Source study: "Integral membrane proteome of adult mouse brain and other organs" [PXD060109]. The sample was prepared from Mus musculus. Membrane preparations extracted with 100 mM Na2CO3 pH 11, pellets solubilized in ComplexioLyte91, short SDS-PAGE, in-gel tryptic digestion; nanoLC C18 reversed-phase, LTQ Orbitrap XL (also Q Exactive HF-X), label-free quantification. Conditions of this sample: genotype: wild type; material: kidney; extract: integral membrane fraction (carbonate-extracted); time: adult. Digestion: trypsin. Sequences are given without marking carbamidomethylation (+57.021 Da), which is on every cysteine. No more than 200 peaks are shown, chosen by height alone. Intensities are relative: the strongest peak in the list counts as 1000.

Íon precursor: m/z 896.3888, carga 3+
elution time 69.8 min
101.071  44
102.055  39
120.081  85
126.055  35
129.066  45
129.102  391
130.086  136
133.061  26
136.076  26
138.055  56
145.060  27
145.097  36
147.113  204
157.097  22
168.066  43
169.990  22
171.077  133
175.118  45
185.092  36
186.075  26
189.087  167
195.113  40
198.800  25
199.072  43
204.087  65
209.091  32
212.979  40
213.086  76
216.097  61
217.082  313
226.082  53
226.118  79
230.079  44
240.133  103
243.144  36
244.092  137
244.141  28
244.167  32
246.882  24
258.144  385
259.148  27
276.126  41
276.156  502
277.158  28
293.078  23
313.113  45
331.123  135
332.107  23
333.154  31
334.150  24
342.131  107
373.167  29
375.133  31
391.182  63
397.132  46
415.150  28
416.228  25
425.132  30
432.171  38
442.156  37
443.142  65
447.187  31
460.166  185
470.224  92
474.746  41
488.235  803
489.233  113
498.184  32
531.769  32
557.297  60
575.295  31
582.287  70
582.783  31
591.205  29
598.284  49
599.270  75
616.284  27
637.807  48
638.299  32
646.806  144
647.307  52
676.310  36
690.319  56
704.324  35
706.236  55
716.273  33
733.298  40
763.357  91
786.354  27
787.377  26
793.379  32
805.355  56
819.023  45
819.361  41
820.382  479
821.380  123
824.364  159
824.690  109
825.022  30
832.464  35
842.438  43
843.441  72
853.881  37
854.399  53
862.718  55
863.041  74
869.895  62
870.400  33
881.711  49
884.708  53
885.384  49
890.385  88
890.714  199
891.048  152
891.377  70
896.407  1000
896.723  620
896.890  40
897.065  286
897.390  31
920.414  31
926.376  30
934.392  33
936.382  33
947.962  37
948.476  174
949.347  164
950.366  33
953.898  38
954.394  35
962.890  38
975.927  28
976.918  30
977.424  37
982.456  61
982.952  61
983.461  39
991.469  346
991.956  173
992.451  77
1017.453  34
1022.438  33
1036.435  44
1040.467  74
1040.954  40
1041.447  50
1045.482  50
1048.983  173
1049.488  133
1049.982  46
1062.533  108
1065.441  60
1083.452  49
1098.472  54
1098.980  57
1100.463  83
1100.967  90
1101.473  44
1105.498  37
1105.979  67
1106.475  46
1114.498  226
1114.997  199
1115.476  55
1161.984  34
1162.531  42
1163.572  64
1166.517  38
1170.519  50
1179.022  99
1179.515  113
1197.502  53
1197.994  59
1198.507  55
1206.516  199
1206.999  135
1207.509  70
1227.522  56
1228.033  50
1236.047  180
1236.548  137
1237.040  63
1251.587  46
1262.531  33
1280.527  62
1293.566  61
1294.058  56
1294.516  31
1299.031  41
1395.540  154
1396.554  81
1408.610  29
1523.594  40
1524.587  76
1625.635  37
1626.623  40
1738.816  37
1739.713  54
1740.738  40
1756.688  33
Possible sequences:
1. TDNEMDSRPSFDETNKGFQPDEK (very high, 99%)
PTMs: none; Elemental formula: C111H167N31O45S; Mass error: -0.3 ppm; Matched intensity: 64%; Source protein: Ileal sodium/bile acid cotransporter (Slc10a2, P70172); Position in protein: 326-348; Neutral mass: 2686.145 Da; Residues the ladder does not order: P9-F11
Identified fragments:
101.071,imm(Q)
102.055,imm(E)
120.081,imm(F)
129.102,y1-H2O
130.086,y1-NH3
147.113,y1
157.097,int. PS-CO
185.092,int. PS
189.087,a2
199.072,b2-H2O
213.086,int. PD
216.097,int. TN
217.082,b2
226.082,int. NE-H2O
226.118,int. QP
230.079,int. DN
243.144,int. NK
244.092,int. NE
244.141,int. SR
258.144,y2-H2O
259.148,y2-H2O M+1
276.156,y2
277.158,y2 M+1
313.113,b3-H2O
331.123,b3
333.154,int. GFQ
342.131,int. PDE
373.167,y3-H2O
375.133,int. NEM
391.182,y3
432.171,a4
442.156,b4-H2O
443.142,b4-NH3
447.187,int. PSFD
460.166,b4
470.224,y4-H2O
474.746,y8++
488.235,y4
489.233,y4 M+1
531.769,y9++
582.287,y10++
591.205,b5
598.284,y5-H2O
599.270,y5-NH3
616.284,y5
637.807,y11-H2O++
638.299,y11-NH3++
646.806,y11++
647.307,y11++ M+1
704.324,y12++
706.236,b6
763.357,y6
786.354,y20+++
820.382,y7
821.380,y7 M+1
824.364,y21+++
869.895,y15++
870.400,y15++ M+1
890.385,precursor-H2O+++
890.714,precursor-NH3+++
891.048,precursor-NH3+++ M+1
891.377,precursor-NH3+++ M+2
934.392,b16++
947.962,y16++
948.476,y8
953.898,b17-H2O++
954.394,b17-H2O++ M+1
962.890,b17++
982.456,y17-H2O++
982.952,y17-H2O++ M+1
983.461,y17-H2O++ M+2
991.469,y17++
1036.435,b18++
1040.467,y18-NH3++
1045.482,y9-NH3
1048.983,y18++
1049.488,y18++ M+1
1049.982,y18++ M+2
1062.533,y9
1100.463,b19++
1100.967,b19++ M+1
1101.473,b19++ M+2
1105.498,y19-H2O++
1105.979,y19-NH3++
1106.475,y19-NH3++ M+1
1114.498,y19++
1114.997,y19++ M+1
1163.572,y10
1170.519,y20-NH3++
1179.022,y20++
1179.515,y20++ M+1
1197.502,b21-H2O++
1197.994,b21-H2O++ M+1
1206.516,b21++
1227.522,y21-NH3++
1228.033,y21-NH3++ M+1
1236.047,y21++
1236.548,y21++ M+1
1237.040,y21++ M+2
1262.531,b11-H2O
1280.527,b11
1293.566,y22++
1294.058,y22++ M+1
1395.540,b12
1396.554,b12 M+1
1524.587,b13
1625.635,b14
1738.816,y15